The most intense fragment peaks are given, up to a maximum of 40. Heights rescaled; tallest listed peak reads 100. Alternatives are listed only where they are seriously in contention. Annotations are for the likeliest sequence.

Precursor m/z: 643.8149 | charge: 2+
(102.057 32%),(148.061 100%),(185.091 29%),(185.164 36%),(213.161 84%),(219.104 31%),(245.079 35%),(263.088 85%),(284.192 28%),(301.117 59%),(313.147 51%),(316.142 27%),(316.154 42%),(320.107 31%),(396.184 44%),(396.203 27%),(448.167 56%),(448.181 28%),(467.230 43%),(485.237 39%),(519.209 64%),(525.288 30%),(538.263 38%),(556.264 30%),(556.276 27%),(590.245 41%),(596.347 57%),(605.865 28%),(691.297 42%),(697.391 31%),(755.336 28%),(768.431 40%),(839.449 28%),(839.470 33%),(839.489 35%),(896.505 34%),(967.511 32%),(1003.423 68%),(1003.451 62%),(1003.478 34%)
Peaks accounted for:
148.061: y1
263.088: y2
320.107: y3
448.167: y5
519.209: y6
590.245: y7
691.297: y8
1003.423: y12
213.161: b2
284.192: b3
596.347: b7
697.391: b8
768.431: b9
839.470: b10
967.511: b12
245.079: y2-H2O
185.164: a2
185.091: int PS
301.117: int GAGD
485.237: int PSGATA
102.057: immonium E
Likeliest peptide: VLAPSGATAAGAGDE - 99%
Elemental formula: C53H87N15O22 | Error: +0.2 ppm | Matched intensity: 60% | Backbone bonds with an ion: 9 of 14 | Organism: Homo sapiens | Precursor neutral mass: 1285.615 Da | Order taken from the database: V1-L2, P4-A7, G11-A12

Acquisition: In terms of species, the sample is from Homo sapiens. The experiment did not involve protease digestion of the sample. Mass spectrometer used: TripleTOF 5600.